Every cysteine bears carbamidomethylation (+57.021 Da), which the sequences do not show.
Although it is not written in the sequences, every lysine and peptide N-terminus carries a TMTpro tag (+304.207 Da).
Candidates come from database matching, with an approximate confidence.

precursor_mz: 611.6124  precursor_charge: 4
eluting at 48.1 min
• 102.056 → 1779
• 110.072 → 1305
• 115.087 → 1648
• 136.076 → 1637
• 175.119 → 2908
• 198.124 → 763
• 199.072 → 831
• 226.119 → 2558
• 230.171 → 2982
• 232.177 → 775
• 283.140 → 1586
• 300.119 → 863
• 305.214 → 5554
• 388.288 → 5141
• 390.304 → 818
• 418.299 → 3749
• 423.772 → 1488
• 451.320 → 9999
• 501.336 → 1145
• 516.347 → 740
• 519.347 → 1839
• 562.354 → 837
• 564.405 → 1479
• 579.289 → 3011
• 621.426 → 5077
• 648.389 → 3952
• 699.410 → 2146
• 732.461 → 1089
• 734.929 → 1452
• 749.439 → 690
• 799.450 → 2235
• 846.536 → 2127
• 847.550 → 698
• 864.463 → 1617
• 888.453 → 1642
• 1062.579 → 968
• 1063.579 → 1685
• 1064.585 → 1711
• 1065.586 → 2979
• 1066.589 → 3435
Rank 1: LTETDTKAEPQGIK (prob. 0.99)
Modifications: only the fixed ones | Calculated monoisotopic mass: 2442.4151 Da | Precursor mass error: +2.2 ppm | Backbone bonds with an ion: 11 of 13 | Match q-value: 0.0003 | Measured neutral mass: 2442.420 Da | Order taken from the database: T6-K7, P10-Q11
Explained peaks:
102.056  Imm-E
198.124  int(PQ-CO)
226.119  int(PQ)
283.140  int(PQG)
305.214  cleaved tag
390.304  a1
418.299  b1
423.772  y5²⁺
451.320  y1
501.336  b2-H2O
519.347  b2
564.405  y2
621.426  y3
648.389  b3
699.410  b7²⁺
732.461  y4-NH3
734.929  b8²⁺
749.439  b4
799.450  b9²⁺
846.536  y5
864.463  b5

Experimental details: This one is from Arabidopsis thaliana. Sample conditions: material: seedlings; medium: MS solid medium. Digest: trypsin. Spectra were recorded on Q Exactive HF using HCD fragmentation.